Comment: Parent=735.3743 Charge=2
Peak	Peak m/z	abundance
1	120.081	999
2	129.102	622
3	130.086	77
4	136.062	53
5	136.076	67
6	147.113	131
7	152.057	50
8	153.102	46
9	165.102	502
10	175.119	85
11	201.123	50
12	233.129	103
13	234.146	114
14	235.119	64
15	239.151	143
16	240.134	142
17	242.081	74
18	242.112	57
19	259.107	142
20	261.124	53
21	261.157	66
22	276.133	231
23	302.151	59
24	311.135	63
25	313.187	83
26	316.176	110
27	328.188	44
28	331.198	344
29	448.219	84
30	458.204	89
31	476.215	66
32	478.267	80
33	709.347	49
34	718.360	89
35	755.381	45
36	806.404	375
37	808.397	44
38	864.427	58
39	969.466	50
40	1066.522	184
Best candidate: FQKPYPGSSFPSK
Assignment confidence: 0.99
Modified residues: none
Formula: C70H100N16O19
Matched intensity: 66%
Backbone bonds with an ion: 9 of 12
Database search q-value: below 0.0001
Protein match: Phage protein (PMI3474, B4F2P1)
Measured neutral mass: 1468.734 Da
Order not shown by the fragments: F1-Q2, G7-S9
Peak labels: imm F at 120.081; y1-H2O at 129.102; y8 at 806.404; y3 at 331.198; b2 at 276.133; y10 at 1066.522; b2-NH3 at 259.107; y1 at 147.113; y2 at 234.146; int PY-CO at 233.129; y3-H2O at 313.187; y4 at 478.267; y1-NH3 at 130.086; imm Y at 136.076; int PGSSF at 476.215; int PGS at 242.112; int PY at 261.124; y9 at 969.466; y7 at 709.347

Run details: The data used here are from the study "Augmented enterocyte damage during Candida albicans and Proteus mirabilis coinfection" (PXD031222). Species in the dataset: Candida albicans and Proteus mirabilis HI4320. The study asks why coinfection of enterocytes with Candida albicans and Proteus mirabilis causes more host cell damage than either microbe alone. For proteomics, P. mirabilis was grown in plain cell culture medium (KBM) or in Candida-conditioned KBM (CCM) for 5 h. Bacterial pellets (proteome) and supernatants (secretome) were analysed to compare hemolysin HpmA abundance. Experimental condition: strain: HI4320; medium: KBM cell culture medium; treatment: none (unconditioned medium); time: 5 h. The digesting enzyme was trypsin. Recorded on Q Exactive HF.